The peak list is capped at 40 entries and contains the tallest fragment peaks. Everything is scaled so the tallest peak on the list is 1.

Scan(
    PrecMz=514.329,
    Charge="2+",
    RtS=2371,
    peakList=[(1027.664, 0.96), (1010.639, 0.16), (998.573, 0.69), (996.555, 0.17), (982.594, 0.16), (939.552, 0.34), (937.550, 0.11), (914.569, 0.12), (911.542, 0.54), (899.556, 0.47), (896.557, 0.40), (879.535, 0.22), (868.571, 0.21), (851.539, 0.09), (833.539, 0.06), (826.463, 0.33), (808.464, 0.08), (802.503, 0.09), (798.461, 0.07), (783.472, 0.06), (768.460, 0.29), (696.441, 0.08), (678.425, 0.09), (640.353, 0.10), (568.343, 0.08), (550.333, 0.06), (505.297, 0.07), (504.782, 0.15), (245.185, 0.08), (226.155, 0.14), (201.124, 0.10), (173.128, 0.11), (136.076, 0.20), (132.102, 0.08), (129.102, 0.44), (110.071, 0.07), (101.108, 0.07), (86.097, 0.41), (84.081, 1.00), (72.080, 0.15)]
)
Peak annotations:
y1 132.10
y2 245.19
y7 802.50
y8 899.56
b2 226.16
b6 696.44
b7 783.47
b8 896.56
b6-H2O 678.43
b8-NH3 879.54
a1 101.11
internal PKDKV 568.34
imm. V 72.08
imm. K-NH3 84.08
imm. L/I 86.10
Top candidate: KPKDKVSLI
P(correct): 0.99
Mods: none | Elemental formula: C47H86N12O13 | Theoretical neutral mass: 1026.6437 Da | Share of listed intensity explained: 37% | Cleavages seen: 5 of 8 | Taxon: Homo sapiens | Precursor neutral mass: 1026.643 Da

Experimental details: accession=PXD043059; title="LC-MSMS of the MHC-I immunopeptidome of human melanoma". Sampled organism(s): Homo sapiens. The sample: extract: MHC class I immunoprecipitated peptides. Enzyme field: none; sample not digested. Which instrument? orbitrap.